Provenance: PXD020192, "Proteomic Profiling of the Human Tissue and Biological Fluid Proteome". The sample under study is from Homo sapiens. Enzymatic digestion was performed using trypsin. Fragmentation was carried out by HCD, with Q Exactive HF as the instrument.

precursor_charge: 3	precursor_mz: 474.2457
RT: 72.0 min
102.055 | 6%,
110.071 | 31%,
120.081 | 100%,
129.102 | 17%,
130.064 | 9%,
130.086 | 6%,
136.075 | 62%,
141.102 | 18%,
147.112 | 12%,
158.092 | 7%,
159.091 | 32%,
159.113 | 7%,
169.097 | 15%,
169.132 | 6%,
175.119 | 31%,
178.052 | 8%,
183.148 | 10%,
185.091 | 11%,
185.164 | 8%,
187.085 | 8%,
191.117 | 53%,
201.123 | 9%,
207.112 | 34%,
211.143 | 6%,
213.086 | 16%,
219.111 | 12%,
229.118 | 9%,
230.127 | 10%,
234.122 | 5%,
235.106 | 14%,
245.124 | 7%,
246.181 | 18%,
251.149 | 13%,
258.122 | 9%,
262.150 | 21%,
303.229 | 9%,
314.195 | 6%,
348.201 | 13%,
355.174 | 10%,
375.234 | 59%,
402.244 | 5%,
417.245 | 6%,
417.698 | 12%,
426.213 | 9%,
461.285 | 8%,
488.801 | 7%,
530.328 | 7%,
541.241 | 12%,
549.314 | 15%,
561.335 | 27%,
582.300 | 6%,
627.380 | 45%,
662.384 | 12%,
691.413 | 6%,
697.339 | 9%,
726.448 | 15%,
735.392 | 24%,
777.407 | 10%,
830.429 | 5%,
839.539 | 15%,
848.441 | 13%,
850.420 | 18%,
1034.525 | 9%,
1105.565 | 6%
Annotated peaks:
- 175.119: y(1)
- 262.150: y(2)
- 375.234: y(3)
- 561.335: y(5)
- 662.384: y(6)
- 777.407: y(7)
- 848.441: y(8)
- 1034.525: y(9)
- 1105.565: y(10)
- 219.111: b(2)
- 158.092: y(1)-17
- 245.124: y(2)-17
- 830.429: y(8)-18
- 191.117: a(2)
- 355.174: internal PAW
- 426.213: internal PAWA
- 541.241: internal PAWAD
- 120.081: imm F
- 159.091: imm W
Plausible peptides:
  AFPAWADTSVLSR (confidence 99%)
Calculated monoisotopic mass: 1419.7147 Da
Mass error: +0.4 ppm
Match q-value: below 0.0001
Organism: Homo sapiens
Neutral mass: 1419.715 Da